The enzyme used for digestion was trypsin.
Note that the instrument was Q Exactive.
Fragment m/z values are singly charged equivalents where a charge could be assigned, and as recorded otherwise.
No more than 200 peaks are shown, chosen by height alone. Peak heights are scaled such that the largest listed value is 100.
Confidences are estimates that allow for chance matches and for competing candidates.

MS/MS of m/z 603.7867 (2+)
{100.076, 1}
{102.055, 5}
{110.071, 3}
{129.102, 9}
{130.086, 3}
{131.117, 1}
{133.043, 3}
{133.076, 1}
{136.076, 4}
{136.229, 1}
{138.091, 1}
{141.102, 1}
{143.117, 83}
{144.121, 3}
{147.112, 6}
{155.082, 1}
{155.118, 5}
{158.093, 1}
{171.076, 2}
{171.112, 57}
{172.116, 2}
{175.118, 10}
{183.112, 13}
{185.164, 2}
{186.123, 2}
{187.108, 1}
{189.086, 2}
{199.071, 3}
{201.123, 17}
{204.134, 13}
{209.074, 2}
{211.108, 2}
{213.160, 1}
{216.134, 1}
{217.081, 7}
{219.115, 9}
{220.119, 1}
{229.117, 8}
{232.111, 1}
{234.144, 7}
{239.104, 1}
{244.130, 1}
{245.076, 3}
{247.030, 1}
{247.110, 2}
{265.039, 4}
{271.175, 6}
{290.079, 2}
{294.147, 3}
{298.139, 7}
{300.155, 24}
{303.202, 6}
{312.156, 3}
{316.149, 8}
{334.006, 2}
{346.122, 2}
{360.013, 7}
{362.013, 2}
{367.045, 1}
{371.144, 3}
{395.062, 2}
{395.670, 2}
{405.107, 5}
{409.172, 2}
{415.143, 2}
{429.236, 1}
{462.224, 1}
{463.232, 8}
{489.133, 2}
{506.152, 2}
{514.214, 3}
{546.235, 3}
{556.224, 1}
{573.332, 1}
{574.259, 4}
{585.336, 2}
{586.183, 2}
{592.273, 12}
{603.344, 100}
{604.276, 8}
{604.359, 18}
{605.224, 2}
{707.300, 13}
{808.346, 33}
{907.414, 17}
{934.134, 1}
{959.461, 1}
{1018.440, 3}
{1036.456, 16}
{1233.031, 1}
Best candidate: AVEVTDEC(+57.02)VGK
Estimated confidence: 99%
Also possible: -
Mods: carbamidomethylation on C8
Monoisotopic mass: 1205.5598 Da
Intensity explained: 63%
Bonds covered: 9 of 10
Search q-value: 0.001
Precursor neutral mass: 1205.559 Da
Stretches of unproven order: A1-V2
Ion assignments: a2+ at 143.12, b2+ at 171.11, y7+ at 808.35, b3+ at 300.16, internal VT at 201.12, y8+ at 907.41, y9+ at 1036.46, y2+ at 204.13, internal VT-H2O at 183.11, y6+ at 707.30, y5+ at 592.27, y1-H2O+ at 129.10, y4+ at 463.23, internal VE at 229.12, internal VTD at 316.15, internal VTD-H2O at 298.14, internal TD at 217.08, y3+ at 303.20, y1+ at 147.11, internal DEC(+57.02) at 405.11, immonium E at 102.06, y5-H2O+ at 574.26, y1-NH3+ at 130.09, a2+ isotope at 144.12, y9-H2O+ at 1018.44, internal DE at 245.08, internal TD-H2O at 199.07, immonium C(cam) at 133.04, internal VE-H2O at 211.11, y2-H2O+ at 186.12, internal TDE at 346.12, internal EC(+57.02) at 290.08, b2+ isotope at 172.12, internal TD-CO at 189.09, internal TDEC(+57.02) at 506.15, y7-H2O++ at 395.67, y2-NH3+ at 187.11, internal VEVT at 429.24